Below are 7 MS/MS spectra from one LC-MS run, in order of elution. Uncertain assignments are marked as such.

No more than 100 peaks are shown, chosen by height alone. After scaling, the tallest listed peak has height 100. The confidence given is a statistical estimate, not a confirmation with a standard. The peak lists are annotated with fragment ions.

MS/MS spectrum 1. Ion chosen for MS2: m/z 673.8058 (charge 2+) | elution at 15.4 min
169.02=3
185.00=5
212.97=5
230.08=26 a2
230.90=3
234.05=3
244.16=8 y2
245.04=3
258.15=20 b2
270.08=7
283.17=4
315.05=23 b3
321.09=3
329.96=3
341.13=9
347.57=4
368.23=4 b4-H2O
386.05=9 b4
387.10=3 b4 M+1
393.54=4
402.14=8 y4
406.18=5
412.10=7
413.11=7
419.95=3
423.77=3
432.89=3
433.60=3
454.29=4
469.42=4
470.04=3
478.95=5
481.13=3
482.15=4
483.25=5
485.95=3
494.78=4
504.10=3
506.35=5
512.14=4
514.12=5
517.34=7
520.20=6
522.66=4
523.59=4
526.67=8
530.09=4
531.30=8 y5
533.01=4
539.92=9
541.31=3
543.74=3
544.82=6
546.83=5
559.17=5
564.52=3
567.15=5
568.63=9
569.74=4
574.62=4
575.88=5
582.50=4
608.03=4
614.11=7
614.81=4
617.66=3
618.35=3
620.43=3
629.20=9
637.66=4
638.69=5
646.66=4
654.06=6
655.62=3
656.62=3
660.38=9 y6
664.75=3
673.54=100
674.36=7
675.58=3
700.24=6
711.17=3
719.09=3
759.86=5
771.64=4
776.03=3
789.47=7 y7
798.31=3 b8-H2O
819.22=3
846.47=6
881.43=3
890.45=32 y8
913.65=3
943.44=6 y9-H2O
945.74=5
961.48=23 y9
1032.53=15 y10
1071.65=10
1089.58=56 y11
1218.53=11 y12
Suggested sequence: [Carbamidomethyl]-AEGAATEEEGTPK [0.65]

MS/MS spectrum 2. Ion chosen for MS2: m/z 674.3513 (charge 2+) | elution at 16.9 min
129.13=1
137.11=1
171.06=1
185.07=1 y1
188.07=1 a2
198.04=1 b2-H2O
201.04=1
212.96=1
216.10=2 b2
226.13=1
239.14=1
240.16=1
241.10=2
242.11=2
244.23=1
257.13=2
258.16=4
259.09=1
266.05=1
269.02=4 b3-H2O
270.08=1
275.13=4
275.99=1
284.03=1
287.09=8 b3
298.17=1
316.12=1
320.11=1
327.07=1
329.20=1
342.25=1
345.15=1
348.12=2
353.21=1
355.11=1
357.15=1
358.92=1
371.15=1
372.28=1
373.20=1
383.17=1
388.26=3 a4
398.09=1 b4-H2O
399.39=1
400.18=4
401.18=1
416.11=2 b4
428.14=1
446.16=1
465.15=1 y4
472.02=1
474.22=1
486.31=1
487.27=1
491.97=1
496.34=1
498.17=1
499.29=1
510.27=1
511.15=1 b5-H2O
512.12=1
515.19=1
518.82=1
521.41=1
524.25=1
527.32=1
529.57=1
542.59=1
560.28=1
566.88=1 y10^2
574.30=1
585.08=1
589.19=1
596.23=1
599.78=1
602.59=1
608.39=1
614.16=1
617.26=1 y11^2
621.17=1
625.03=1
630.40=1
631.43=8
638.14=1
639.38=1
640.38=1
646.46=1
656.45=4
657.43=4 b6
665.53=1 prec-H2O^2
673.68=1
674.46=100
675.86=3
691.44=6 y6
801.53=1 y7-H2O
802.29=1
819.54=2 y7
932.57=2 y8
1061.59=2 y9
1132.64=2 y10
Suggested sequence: NTAELQPESGK[Label:13C(6)15N(2)]R[Label:13C(6)15N(4)] [0.99]
Calculated monoisotopic mass: 1346.6909 Da
Matched intensity: 21%
Bond coverage: 8 of 11
Protein match: Protein phosphatase 1G (PPM1G, O15355)

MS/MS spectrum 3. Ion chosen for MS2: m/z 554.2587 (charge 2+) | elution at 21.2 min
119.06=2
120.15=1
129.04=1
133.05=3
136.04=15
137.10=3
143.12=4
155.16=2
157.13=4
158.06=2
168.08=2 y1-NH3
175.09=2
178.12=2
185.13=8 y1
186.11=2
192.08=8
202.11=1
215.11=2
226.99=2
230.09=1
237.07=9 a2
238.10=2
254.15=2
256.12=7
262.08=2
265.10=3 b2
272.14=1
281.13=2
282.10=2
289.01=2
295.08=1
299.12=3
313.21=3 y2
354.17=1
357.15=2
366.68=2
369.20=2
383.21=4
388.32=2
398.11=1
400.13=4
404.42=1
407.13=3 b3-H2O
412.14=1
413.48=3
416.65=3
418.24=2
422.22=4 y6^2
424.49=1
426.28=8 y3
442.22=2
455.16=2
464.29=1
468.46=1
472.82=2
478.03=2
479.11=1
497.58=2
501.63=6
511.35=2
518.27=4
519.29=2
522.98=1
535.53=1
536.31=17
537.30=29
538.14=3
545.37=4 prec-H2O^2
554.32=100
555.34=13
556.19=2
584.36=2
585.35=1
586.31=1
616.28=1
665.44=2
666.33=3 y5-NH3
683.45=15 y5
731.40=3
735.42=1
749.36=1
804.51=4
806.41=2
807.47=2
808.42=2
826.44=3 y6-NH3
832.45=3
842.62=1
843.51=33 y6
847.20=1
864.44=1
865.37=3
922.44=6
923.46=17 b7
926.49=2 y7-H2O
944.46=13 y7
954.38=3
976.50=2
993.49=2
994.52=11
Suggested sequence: YTC[Carbamidomethyl]QELQR[Label:13C(6)15N(4)] [0.99]
Calculated monoisotopic mass: 1106.5054 Da
Matched intensity: 27%
Bond coverage: 6 of 7
Protein match: THO complex subunit 5 (THOC5, Q13769)

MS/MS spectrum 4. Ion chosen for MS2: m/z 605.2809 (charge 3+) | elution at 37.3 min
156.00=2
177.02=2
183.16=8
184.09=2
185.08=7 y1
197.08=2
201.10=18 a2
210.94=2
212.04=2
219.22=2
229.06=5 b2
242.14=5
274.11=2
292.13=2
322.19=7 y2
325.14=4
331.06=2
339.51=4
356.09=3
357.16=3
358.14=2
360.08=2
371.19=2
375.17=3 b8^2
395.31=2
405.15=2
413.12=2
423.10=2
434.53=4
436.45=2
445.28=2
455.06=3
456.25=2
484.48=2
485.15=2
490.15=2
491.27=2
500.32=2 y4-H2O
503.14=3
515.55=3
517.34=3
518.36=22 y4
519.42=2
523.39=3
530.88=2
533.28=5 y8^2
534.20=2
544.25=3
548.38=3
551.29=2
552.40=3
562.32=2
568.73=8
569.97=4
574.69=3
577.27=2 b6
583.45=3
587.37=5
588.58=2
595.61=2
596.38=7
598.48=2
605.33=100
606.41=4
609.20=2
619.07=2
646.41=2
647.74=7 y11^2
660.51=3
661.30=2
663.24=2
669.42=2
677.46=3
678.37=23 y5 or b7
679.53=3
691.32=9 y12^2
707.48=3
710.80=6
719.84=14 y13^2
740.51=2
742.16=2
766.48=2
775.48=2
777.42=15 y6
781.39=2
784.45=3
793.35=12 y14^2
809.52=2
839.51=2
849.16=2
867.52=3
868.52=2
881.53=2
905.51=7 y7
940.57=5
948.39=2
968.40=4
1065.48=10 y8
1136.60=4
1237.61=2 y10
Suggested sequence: EVFGSGTAC[Carbamidomethyl]QVC[Carbamidomethyl]PVHR[Label:13C(6)15N(4)] [0.99]
Calculated monoisotopic mass: 1812.8275 Da
Matched intensity: 34%
Bond coverage: 11 of 15
Protein match: Branched-chain-amino-acid aminotransferase, mitochondrial (BCAT2, O15382)

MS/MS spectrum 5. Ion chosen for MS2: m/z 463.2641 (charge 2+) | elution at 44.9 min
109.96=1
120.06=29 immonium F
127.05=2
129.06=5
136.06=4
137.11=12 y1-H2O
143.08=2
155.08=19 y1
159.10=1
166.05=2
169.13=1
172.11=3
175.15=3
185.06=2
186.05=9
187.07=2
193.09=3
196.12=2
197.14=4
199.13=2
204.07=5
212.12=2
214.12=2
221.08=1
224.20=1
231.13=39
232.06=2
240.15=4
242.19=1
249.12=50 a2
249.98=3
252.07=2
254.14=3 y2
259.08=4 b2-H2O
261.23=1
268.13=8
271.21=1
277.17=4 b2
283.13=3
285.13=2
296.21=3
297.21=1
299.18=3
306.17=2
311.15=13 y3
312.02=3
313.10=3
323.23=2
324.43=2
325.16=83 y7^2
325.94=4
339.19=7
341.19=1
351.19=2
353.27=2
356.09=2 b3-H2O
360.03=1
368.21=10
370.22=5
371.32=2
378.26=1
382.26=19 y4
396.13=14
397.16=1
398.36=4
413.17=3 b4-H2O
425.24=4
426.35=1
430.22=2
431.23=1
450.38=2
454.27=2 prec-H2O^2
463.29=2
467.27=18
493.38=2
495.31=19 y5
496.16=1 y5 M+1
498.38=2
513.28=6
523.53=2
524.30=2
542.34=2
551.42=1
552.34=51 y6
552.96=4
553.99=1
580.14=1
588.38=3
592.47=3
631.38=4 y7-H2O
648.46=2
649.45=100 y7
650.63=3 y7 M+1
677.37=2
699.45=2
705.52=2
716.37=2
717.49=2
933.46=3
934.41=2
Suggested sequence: EFPGLAGVK[Label:13C(6)15N(2)] [0.99]
Calculated monoisotopic mass: 924.5160 Da
Matched intensity: 61%
Bond coverage: 7 of 8
Protein match: Thioredoxin domain-containing protein 5 (TXNDC5, Q8NBS9)

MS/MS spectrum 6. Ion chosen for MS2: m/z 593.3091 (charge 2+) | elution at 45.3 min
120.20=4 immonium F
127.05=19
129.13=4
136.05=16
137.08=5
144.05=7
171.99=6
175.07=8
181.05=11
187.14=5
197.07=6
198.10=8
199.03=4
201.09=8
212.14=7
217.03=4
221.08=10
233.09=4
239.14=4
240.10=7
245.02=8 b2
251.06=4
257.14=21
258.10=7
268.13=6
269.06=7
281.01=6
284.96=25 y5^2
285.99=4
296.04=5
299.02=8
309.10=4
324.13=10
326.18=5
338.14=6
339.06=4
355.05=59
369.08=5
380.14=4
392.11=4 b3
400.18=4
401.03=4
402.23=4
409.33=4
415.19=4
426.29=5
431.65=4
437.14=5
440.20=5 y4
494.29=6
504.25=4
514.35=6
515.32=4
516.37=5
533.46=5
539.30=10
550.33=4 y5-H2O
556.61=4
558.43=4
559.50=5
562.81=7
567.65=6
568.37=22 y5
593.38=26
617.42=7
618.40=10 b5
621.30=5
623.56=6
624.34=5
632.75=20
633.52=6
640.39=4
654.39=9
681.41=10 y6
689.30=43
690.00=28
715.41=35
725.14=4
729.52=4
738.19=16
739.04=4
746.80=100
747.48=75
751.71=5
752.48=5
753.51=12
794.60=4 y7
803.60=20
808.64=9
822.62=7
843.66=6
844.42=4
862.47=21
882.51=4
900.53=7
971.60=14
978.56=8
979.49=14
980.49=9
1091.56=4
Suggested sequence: DEFLIQASPR[Label:13C(6)15N(4)] [0.90]
Calculated monoisotopic mass: 1184.6065 Da
Matched intensity: 9%
Bond coverage: 5 of 9
Protein match: Ras-related protein Rab-7a (RAB7A, P51149)

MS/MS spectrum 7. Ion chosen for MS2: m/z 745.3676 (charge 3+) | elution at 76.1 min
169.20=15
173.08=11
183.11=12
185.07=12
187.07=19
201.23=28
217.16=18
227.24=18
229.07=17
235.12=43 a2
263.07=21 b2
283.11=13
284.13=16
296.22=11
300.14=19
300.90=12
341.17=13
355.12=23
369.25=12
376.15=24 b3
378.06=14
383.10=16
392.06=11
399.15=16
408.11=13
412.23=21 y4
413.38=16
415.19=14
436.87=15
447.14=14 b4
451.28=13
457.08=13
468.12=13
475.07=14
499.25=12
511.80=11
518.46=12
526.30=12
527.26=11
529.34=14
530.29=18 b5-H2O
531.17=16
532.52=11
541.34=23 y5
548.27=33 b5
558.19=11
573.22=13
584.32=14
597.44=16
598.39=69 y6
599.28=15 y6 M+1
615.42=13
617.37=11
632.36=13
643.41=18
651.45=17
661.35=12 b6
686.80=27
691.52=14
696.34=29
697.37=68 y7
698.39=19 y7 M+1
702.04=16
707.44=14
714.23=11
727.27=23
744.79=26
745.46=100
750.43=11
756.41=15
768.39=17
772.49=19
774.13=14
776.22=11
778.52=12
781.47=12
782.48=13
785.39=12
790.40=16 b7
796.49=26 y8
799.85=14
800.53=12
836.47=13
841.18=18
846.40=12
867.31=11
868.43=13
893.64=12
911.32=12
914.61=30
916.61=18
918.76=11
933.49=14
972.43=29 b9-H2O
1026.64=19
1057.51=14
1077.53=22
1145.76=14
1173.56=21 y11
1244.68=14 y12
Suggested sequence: DFIATLEAEAFDDVVGETVGK[Label:13C(6)15N(2)] [0.99]
Calculated monoisotopic mass: 2233.0882 Da
Matched intensity: 27%
Bond coverage: 13 of 20
Protein match: Microtubule-associated protein 4 (MAP4, P27816)

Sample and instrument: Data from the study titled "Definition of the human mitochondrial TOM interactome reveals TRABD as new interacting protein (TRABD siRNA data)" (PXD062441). The sample analysed here came from Homo sapiens. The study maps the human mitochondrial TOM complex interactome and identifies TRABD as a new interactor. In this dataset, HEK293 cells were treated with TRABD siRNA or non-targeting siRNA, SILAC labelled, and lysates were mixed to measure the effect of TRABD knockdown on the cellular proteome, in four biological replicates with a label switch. Sample details: strain: HEK293 Flp-In T-REx; material: whole cell lysate; medium: SILAC DMEM high glucose with 10% dialyzed FBS; time: 72 h after siRNA transfection; silac mix: TRABD siRNA versus non-targeting siRNA. Proteins were digested with trypsin. Fragmentation: HCD; instrument: Orbitrap Ascend. Fragment tolerance: 0.5 m/z.